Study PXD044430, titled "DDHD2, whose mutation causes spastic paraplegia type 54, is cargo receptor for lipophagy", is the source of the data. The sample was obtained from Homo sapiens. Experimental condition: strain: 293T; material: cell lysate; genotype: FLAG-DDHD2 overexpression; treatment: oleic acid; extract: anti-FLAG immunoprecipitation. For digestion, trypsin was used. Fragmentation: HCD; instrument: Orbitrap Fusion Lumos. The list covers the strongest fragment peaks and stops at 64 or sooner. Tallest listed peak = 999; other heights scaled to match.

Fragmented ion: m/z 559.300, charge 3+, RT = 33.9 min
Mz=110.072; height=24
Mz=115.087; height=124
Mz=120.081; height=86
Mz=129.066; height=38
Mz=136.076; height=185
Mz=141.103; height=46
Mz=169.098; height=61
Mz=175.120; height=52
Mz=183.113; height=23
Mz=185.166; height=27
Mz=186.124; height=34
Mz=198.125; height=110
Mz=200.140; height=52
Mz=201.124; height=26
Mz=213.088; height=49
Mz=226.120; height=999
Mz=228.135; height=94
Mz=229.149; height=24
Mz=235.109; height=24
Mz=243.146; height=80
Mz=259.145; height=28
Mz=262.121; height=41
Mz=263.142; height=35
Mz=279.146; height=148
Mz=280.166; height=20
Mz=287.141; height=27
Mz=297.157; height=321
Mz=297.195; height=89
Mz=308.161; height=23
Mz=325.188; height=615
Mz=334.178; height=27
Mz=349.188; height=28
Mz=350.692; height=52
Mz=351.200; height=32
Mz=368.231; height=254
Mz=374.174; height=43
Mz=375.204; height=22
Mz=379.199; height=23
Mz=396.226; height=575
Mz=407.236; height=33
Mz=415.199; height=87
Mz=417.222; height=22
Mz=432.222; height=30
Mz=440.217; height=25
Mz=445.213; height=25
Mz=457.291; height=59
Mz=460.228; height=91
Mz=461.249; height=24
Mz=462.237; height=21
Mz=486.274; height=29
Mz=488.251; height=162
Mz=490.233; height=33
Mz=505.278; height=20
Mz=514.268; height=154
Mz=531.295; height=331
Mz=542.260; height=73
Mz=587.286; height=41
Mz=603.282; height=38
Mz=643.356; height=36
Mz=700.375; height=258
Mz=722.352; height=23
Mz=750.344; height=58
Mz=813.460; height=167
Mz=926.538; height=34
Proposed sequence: YPDLNFIIGGEGPKR
Conf.: very high
Not ruled out: none
Chemical formula: C77H118N20O22 | Intensity explained: 17% | Protein match: Phosphatidylinositol N-acetylglucosaminyltransferase subunit A (PIGA, P37287) | Species: Homo sapiens | Order not shown by the fragments: Y1-N5, G10-E11, G12-K14
Assignments: immonium F (120.081), immonium Y (136.076), y1 (175.120), y4++ (229.149), y7++ (350.692), y8++ (407.236), y4 (457.291), b5 (603.282), y6 (643.356), y7 (700.375), a6 (722.352), b6 (750.344), y8 (813.460), y9 (926.538)